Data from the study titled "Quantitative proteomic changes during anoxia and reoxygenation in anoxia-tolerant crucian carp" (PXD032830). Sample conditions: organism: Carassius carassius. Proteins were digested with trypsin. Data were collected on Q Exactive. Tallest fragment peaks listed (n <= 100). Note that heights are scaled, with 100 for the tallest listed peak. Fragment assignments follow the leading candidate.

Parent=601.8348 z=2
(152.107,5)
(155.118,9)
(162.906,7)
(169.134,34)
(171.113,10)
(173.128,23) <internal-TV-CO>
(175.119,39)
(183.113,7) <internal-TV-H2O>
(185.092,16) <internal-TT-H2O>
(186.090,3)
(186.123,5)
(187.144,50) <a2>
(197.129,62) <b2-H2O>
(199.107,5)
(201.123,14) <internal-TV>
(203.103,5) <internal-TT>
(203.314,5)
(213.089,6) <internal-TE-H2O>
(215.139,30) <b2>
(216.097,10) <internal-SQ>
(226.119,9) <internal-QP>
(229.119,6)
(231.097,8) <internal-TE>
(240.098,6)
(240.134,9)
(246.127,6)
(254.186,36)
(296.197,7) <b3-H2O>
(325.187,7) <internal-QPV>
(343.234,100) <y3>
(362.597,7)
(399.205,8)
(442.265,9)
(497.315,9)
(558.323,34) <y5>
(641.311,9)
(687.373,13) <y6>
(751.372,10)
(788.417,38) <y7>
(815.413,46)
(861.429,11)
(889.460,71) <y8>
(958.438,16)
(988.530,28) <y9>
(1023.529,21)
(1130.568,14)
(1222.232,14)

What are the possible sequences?
ITVTTESQPVK - 0.99

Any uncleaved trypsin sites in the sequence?
No, none.

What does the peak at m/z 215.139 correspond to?
The ion b2 gives the peak at m/z 215.139; it corresponds to the first 2 residues (IT), charge 1+.

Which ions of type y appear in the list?
y3, y5, y6, y7, y8 and y9.